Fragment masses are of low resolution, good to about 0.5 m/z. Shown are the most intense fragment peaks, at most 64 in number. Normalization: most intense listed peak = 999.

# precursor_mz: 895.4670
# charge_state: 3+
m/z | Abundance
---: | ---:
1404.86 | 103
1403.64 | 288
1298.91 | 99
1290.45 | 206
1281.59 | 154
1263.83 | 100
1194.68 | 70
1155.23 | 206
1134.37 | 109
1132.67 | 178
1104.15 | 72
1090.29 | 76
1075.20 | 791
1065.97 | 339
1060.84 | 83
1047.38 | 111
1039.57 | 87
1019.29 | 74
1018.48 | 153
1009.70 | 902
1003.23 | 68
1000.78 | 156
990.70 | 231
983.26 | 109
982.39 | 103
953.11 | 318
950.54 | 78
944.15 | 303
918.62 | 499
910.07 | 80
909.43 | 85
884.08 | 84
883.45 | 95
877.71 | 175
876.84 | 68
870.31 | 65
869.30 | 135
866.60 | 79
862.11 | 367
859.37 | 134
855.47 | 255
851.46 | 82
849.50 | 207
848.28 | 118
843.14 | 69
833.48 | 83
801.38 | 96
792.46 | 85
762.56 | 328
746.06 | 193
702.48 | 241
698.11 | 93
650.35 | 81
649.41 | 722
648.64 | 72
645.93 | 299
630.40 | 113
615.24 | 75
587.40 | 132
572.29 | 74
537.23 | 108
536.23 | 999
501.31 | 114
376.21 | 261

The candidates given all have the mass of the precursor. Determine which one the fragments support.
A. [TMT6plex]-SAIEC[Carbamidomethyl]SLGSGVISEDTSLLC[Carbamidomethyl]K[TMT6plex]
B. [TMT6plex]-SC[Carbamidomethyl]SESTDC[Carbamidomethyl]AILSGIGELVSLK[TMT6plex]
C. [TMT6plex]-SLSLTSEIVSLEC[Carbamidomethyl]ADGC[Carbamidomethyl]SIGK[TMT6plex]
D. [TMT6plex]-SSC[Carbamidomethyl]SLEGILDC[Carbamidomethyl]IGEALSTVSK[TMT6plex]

Result: A, [TMT6plex]-SAIEC[Carbamidomethyl]SLGSGVISEDTSLLC[Carbamidomethyl]K[TMT6plex].

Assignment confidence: confident, 99%
Fragment ions: y2 at 536.23; b18-H2O 2+ at 1009.70; b19 2+ at 1075.20; y3 at 649.41; b16 2+ at 918.62; b19-H2O 2+ or y7 at 1065.97; y4 at 762.56; b17-H2O 2+ at 953.11; b11 2+ at 645.93; b12 at 1403.64; y1 at 376.21; b12 2+ at 702.48; b7 at 990.70; y5 at 849.50; b11 at 1290.45; b20 2+ at 1155.23; b13 2+ at 746.06; y9 at 1281.59; b18 2+ at 1018.48; b10-H2O 2+ at 587.40; y14 2+ at 848.28; b3 at 501.31; b4 at 630.40; b8 at 1047.38; b9 at 1134.37; y2 iso1 at 537.23; b14-H2O 2+ at 801.38; y10 2+ at 698.11; b16-H2O 2+ at 909.43; y3 iso1 at 650.35; y6 at 950.54; y8 at 1194.68